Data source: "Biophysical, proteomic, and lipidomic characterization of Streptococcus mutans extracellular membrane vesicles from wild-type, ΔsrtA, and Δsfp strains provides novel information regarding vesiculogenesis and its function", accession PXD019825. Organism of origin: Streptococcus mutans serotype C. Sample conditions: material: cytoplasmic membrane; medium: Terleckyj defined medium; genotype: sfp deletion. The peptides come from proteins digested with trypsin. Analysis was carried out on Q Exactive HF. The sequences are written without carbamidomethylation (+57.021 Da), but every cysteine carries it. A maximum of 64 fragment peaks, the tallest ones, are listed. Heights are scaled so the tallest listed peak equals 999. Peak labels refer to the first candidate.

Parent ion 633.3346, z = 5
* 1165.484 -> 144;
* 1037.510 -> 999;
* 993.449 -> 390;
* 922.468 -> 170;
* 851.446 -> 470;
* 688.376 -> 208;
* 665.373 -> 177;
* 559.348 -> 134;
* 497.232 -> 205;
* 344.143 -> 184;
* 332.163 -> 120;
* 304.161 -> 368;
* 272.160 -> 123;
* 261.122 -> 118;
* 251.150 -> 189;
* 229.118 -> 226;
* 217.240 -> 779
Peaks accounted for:
304.161,y2
497.232,y8++
251.150,b2
665.373,b12++
272.160,int(TGL)
Proposed sequence: HLQLAGHKPYALVGGATGLIGDPSFKDDER
Match probability: 0.60
Other possibilities: another sequence or form, probability 0.40
Neutral mass: 3161.637 Da